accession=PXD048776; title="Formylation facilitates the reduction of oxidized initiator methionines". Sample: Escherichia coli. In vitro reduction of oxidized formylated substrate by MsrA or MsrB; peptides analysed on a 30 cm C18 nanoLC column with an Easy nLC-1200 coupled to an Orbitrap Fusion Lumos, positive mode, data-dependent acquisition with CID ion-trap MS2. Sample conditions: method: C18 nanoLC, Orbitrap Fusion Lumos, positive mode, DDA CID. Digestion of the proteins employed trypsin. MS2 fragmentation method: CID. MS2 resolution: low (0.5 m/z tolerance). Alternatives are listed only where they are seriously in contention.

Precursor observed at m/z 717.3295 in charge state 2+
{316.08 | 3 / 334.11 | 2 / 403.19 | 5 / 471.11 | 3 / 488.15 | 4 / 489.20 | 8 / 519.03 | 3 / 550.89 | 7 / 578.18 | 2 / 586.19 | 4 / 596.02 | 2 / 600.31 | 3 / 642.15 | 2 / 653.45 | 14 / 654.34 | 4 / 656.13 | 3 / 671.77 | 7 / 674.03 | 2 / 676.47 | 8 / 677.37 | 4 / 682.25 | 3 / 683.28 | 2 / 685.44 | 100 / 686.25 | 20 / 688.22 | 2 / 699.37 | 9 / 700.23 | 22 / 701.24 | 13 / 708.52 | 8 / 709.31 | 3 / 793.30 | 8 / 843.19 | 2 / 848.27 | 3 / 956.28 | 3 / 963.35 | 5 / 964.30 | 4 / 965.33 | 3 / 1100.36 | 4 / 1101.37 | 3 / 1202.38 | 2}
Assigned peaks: y7 848.27, y8 +D 963.35, y9 +H 1100.36, y9^2 550.89, y10^2 +V 600.31, b3 +M[Oxidation]SV 334.11, b4 +H 471.11, b5 +D 586.19, b7 +QE 843.19, b10 +M[Oxidation]VI 1202.38, b3-H2O 316.08, y9+i 1101.37
Assignment: M[Oxidation]SVHDQEM[Oxidation]VIGR
Match confidence: 90%
PTMs: oxidation on M1 and oxidation on M8
Theoretical neutral mass: 1432.6439 Da
Share of listed intensity explained: 13%
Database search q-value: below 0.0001
Taxon: Escherichia coli
Observed mass: 1432.644 Da